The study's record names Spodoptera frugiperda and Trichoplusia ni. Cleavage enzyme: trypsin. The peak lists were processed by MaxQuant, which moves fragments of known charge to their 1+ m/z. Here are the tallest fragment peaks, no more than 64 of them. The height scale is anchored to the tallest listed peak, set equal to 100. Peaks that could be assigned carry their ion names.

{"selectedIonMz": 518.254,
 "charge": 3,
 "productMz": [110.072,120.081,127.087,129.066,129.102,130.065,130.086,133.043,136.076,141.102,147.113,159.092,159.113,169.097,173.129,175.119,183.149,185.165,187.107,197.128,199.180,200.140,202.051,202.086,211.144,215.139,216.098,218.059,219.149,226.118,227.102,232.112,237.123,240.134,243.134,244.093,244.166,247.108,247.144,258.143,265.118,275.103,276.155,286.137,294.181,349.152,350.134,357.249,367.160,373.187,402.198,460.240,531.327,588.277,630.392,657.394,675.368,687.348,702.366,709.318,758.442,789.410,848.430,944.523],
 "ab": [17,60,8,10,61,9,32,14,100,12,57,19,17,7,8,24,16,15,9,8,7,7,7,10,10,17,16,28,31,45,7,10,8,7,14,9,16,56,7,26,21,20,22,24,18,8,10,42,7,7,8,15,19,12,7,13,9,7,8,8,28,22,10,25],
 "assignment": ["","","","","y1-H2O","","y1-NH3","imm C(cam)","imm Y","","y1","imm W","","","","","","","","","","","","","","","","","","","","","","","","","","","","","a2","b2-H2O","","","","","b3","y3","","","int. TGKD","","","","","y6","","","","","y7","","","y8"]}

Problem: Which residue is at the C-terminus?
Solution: Lysine [K].

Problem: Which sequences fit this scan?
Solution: {"EYGC[Carbamidomethyl]VWTGKDPIK": "very strong"}

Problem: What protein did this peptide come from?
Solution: Staphylococcal nuclease domain-containing protein 1 (SFRICE_007818, A0A2H1W6B7, Spodoptera frugiperda), residues 97 to 109 (other genes whose proteins hold it: 1).